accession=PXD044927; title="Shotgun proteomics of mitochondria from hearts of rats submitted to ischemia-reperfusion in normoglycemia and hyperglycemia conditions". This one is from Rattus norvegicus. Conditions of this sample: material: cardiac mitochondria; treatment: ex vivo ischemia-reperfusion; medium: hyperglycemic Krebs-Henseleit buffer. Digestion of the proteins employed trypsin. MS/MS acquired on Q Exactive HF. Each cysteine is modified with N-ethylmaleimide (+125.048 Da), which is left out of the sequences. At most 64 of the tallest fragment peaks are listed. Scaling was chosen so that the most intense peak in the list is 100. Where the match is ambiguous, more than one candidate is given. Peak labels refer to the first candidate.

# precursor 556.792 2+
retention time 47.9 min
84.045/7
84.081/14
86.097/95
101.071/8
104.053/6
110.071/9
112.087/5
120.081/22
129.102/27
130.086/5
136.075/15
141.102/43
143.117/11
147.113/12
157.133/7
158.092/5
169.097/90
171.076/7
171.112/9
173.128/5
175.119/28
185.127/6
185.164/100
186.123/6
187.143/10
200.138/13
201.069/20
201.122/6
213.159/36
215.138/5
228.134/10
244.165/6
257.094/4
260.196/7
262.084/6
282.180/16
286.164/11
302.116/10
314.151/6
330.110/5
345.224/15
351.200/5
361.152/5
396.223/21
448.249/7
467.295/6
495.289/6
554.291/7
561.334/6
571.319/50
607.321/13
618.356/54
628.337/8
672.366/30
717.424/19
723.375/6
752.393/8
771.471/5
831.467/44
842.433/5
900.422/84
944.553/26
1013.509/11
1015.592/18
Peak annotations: y1 = 175.119, y3 = 345.224, y5 = 571.319, y5++ = 286.164, y6 = 672.366, y7 = 900.422, y8 = 1013.509, b2 = 213.159, y1-NH3 = 158.092, y5-NH3 = 554.291, a2 = 185.164, GI-CO internal = 143.117, GI internal = 171.112, CT-CO internal = 302.116, CT internal = 330.110, immonium E-H2O = 84.045, immonium L/I = 86.097, immonium R-NH3 = 112.087
Match: VLCTPEGIR, 99%
Modified residues: only the fixed ones
Formula: C48H81N13O15S
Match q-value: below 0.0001
Protein match: Myomesin 2 (Myom2, A0A8I6AC90)
Location: 1300-1308
Taxon: Rattus norvegicus
Measured neutral mass: 1111.569 Da
Residues the ladder does not order: P5-E6, G7-I8